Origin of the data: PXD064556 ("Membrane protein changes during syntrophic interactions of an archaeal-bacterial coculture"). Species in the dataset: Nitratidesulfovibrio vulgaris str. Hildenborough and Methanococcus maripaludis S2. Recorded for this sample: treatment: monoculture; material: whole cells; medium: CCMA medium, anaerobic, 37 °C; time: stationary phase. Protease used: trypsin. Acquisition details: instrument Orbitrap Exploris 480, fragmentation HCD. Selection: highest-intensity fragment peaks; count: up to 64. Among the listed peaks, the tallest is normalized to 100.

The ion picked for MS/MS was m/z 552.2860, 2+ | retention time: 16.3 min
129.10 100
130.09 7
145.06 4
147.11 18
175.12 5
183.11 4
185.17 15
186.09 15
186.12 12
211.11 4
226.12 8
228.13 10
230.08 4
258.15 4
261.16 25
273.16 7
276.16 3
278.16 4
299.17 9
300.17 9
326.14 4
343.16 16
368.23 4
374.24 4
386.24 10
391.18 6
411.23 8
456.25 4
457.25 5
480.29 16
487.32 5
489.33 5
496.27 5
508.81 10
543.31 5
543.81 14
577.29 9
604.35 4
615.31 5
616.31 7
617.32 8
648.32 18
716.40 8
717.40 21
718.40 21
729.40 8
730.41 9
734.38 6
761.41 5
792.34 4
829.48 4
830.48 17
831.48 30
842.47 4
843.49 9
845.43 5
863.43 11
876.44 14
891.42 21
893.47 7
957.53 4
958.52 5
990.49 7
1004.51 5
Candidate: LNDLASVDEK (very strong)
Modified residues: none
Molecular formula: C46H78N12O19
Calculated mass: 1102.5506 Da
Intensity explained: 33%
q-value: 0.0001
Organism: Methanococcus maripaludis
Stretches of unproven order: L1-N2, S6-V7
Fragment annotation: 129.10: y(1)-H2O+ | 130.09: y(1)-NH3+ | 147.11: y(1)+ | 211.11: b(2)-NH3+ | 228.13: b(2)+ | 258.15: y(2)-H2O+ | 276.16: y(2)+ | 326.14: b(3)-NH3+ | 343.16: b(3)+ | 391.18: y(3)+ | 456.25: b(4)+ | 577.29: y(5)+ | 648.32: y(6)+ | 761.41: y(7)+ | 876.44: y(8)+